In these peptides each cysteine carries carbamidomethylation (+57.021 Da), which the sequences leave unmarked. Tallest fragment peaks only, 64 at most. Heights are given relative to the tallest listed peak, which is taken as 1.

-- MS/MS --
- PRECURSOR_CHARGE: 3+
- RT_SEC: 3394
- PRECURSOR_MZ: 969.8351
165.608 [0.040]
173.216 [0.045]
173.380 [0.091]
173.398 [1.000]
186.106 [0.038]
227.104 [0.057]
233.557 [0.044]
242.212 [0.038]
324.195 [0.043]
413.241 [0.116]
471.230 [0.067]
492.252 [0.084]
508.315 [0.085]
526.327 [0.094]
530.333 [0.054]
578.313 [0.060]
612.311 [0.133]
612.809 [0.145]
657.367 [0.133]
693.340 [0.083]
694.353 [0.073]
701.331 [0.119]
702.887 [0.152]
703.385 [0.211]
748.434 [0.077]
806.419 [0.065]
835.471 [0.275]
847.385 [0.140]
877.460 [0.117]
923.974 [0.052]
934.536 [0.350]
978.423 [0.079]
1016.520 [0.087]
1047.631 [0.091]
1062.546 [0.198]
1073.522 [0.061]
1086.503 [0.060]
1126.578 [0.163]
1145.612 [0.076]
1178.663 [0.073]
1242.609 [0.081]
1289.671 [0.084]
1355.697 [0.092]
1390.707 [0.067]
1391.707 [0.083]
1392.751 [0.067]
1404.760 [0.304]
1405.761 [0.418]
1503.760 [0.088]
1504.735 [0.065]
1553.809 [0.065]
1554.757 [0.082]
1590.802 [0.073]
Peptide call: EVLALMPAYDLTGEPEMLVSNFIAGVK
Certainty: fairly confident, 90%
Error: +0.9 ppm
Backbone bonds with an ion: 10 of 26
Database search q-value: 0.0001
Species: Ferrimicrobium acidiphilum
Neutral mass: 2906.483 Da
Order taken from the database: E1-A4, P7-T12, G13-E14, P15-E16, N21-K27
Fragment ions:
m/z 324.195: b3-18
m/z 413.241: b4
m/z 471.230: internal-PEML
m/z 508.315: b5-18
m/z 526.327: b5
m/z 657.367: b6
m/z 702.887: y13^2
m/z 703.385: y13^2 13C
m/z 748.434: y7
m/z 835.471: y8
m/z 934.536: y9
m/z 1047.631: y10
m/z 1178.663: y11
m/z 1404.760: y13
m/z 1405.761: y13 13C
m/z 1503.760: b14
m/z 1590.802: y15

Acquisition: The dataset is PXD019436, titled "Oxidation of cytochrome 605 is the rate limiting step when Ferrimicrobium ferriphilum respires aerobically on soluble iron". The sample comes from Ferrimicrobium acidiphilum DSM 19497. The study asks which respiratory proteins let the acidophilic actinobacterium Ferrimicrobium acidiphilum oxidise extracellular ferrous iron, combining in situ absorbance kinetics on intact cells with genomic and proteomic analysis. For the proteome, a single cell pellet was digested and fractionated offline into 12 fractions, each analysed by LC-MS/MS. The sample: run type: fraction series; strain: DSM 19497; material: cells; fraction: basic reverse phase fraction 04. The peptides come from proteins digested with trypsin. Spectra were acquired by HCD fragmentation; the instrument was Orbitrap Fusion.